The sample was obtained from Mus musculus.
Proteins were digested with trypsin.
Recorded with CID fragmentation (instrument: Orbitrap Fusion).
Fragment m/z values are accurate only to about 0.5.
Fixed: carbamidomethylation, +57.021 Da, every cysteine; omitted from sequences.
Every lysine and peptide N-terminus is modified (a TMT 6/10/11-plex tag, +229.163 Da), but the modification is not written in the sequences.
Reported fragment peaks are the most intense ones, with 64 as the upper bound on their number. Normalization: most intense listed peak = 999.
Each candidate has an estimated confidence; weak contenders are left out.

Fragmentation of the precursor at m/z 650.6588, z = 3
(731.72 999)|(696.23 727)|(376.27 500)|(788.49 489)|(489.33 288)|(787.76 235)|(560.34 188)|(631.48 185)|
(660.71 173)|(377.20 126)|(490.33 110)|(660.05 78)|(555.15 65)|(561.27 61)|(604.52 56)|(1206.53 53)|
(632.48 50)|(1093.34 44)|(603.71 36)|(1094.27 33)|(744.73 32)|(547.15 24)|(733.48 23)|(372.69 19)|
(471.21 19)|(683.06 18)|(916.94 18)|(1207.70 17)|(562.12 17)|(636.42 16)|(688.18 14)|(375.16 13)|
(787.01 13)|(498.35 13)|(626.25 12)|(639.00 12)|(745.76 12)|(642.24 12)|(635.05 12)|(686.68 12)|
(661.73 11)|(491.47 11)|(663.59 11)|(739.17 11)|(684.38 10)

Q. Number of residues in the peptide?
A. Length: 13 residues.

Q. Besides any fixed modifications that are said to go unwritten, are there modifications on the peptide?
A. Yes. To report: phosphorylation on S2 and phosphorylation on S4.

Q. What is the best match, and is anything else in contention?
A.
#1 GS[Phospho]VS[Phospho]EDELIAAIK | 0.99

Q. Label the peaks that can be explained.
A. 376.27: y1 | 489.33: y2 | 560.34: y3 | 631.48: y4 | 744.73: y5 | 1093.34: b7 | 547.15: b7++ | 1206.53: b8 | 603.71: b8++ | 660.71: b9++ | 696.23: b10++ | 731.72: b11++ | 787.76: b12++ | 555.15: b8-H3PO4++ | 377.20: y1 isotope | 490.33: y2 isotope | 561.27: y3 isotope | 632.48: y4 isotope | 745.76: y5 isotope | 1094.27: b7 isotope | 1207.70: b8 isotope

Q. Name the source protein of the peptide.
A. Reticulon-1 (Rtn1, Q8K0T0), residues 349 to 361.

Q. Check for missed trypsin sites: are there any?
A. No missed cleavages.

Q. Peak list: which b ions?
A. b7, b8, b9, b10, b11 and b12.

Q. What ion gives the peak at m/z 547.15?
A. Ion: b7++. m/z: 547.15. Corresponds to the first 7 residues (GSVSEDE), charge 2+.